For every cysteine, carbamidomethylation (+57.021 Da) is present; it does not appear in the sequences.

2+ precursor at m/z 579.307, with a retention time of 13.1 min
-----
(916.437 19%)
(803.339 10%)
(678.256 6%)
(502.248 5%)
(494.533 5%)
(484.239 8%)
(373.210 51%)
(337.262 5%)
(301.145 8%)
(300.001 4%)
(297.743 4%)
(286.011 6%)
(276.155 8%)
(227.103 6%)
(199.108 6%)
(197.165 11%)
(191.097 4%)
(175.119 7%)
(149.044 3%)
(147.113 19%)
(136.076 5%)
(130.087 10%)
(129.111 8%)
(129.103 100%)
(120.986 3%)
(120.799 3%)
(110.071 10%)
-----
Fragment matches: 147.113 is y1, 276.155 is y2, 373.210 is y3, 502.248 is y4, 803.339 is y7, 916.437 is y8, 129.103 is y1-H2O, 130.087 is y1-NH3, 484.239 is y4-H2O, 337.262 is b3-H2O, 199.108 is EP-CO internal, 227.103 is EP internal
Sequence: KLLGEDEPEK
Confidence: near certain
Also possible: none
Molecular formula: C50H84N12O19 | Cleavages seen: 6 of 9 | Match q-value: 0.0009 | Neutral mass: 1156.599 Da

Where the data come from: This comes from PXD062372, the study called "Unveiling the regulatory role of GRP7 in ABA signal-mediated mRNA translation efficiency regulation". Derived from Arabidopsis thaliana. The sample: material: seedlings, 3 days old; strain: Col-0; genotype: pACTIN2::FLAG-eL18y transgenic; extract: anti-FLAG immunoprecipitate; method: in-gel digest, nanoLC-MS/MS Q Exactive. The peptides come from proteins digested with trypsin. These are HCD spectra.